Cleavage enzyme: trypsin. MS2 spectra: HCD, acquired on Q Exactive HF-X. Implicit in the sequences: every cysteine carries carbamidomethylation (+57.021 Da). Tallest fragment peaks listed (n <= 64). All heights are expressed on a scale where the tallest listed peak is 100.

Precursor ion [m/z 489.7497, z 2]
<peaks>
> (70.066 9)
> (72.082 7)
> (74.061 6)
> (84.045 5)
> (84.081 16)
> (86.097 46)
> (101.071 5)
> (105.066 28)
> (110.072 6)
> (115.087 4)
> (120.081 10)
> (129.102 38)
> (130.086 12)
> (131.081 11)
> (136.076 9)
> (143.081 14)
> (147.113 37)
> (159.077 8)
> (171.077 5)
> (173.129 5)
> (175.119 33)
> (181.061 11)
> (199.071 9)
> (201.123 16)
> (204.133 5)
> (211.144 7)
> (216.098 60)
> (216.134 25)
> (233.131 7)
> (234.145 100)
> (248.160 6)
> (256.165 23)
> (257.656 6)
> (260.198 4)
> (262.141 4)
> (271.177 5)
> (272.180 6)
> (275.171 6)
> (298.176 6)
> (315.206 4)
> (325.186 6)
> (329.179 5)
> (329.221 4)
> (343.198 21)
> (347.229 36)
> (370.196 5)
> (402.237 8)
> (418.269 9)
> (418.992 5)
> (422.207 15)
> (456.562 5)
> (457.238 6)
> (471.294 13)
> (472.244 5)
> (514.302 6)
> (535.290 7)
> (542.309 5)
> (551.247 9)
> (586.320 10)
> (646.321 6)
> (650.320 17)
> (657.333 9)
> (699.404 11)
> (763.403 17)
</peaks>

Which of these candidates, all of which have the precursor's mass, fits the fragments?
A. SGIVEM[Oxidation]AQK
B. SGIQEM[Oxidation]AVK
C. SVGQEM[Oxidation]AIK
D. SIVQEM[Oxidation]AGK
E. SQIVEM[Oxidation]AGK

Candidate E. Matched b and y ions stand at 2 for A, 1 for B, 2 for C, 6 for D and 9 for E.

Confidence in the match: secure, 99%
Matched peaks: 147.11 = y1+, 204.13 = y2+, 275.17 = y3+, 422.21 = y4+, 551.25 = y5+, 650.32 = y6+, 763.40 = y7+, 216.10 = b2+, 329.18 = b3+, 129.10 = y1-H2O+, 130.09 = y1-NH3+, 586.32 = y6-CH4SO+, 699.40 = y7-CH4SO+, 199.07 = b2-NH3+, 72.08 = imm. V, 84.05 = imm. E-H2O, 84.08 = imm. K-NH3, 86.10 = imm. L/I, 101.07 = imm. Q